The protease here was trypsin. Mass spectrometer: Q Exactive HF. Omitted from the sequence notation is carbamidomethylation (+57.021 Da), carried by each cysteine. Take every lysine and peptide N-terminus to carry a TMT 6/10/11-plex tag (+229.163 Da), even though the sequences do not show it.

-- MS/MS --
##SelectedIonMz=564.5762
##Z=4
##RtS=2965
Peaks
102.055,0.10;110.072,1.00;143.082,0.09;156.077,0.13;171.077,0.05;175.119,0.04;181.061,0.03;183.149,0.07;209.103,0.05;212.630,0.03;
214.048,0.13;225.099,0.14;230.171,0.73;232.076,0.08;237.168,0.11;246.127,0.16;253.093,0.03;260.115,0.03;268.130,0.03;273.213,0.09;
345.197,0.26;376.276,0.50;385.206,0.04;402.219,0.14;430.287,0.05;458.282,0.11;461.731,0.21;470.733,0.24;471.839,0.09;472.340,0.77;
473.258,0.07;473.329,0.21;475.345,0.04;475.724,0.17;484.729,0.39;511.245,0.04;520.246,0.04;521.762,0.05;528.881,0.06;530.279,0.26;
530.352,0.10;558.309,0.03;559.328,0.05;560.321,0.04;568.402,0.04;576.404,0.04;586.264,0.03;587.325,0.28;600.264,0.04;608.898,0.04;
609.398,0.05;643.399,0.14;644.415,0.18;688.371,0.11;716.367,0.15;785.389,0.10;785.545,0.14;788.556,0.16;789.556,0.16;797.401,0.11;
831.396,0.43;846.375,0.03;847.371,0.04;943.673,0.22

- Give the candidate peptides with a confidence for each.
  DLEEDHACIPIKK (confident)

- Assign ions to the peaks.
  y1 +K: 376.28
y4 +PIK: 943.67
y4^2+: 472.34
y5^2+ +I: 528.88
y6^2+ +C: 608.90
y7^2+ +A: 644.42
b1 +D: 345.20
b2 +L: 458.28
b3 +E: 587.33
b4 +E: 716.37
b5 +D: 831.40
b6^2+ +H: 484.73
b7^2+ +A: 520.25
b8^2+ +C: 600.26
b6-18^2+: 475.72
b7-18^2+: 511.25
a2: 430.29
a3: 559.33
a4: 688.37
prec-17^4+: 560.32
int HA: 209.10
int DH-28: 225.10
int AC: 232.08
int DH: 253.09
int PIK: 568.40
immonium E: 102.06
immonium H: 110.07
tag ion: 230.17
y6^2+ iso1: 609.40

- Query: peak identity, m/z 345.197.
  The peak at m/z 345.197 comes from b1, that is, the first residue (D), charge 1+.